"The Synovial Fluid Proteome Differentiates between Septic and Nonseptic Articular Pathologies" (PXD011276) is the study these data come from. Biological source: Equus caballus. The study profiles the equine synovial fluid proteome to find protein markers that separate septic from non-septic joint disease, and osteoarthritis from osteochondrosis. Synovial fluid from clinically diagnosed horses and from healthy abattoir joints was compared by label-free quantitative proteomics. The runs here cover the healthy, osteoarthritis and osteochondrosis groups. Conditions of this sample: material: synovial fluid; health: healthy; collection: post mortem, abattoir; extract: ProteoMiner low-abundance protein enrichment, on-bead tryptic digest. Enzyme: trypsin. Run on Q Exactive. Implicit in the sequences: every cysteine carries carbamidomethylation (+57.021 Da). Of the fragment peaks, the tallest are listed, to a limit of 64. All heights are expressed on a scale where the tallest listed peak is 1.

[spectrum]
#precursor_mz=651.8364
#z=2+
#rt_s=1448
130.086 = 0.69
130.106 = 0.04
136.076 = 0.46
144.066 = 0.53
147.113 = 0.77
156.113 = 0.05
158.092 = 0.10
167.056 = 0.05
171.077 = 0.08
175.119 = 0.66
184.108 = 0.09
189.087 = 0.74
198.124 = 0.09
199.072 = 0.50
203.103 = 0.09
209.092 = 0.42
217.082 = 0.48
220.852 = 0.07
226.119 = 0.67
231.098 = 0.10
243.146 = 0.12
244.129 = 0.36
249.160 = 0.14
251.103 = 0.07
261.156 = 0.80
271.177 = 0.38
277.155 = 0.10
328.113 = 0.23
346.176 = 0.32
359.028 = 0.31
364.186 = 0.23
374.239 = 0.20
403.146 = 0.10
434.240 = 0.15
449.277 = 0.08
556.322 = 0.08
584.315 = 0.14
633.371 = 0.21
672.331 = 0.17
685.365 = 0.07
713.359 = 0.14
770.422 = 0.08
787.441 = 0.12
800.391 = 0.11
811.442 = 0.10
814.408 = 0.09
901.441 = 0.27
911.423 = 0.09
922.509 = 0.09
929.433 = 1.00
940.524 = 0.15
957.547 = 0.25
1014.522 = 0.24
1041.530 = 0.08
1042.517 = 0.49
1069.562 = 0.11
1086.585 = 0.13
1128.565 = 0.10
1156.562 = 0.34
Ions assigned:
y1: 147.11
y2: 261.16
y3: 374.24
y6: 787.44
y8: 957.55
y9: 1086.59
b2: 217.08
b4: 403.15
b6: 672.33
b7: 800.39
b8: 929.43
b9: 1042.52
b10: 1156.56
y1-17: 130.09
y2-18: 243.15
y2-17: 244.13
y6-17: 770.42
y8-17: 940.52
y9-17: 1069.56
b2-18: 199.07
b3-18: 328.11
b8-18: 911.42
a2: 189.09
a8: 901.44
a9: 1014.52
a10: 1128.57
int(TE-28): 203.10
int(TE): 231.10
Peptide call: DTEGLRQELNK
Confidence: confident
Elemental formula: C53H91N17O21 | Calculated mass: 1301.6575 Da | Mass error: +0.5 ppm | Matched intensity: 59% | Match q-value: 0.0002 | Measured neutral mass: 1301.658 Da | Order taken from the database: D1-T2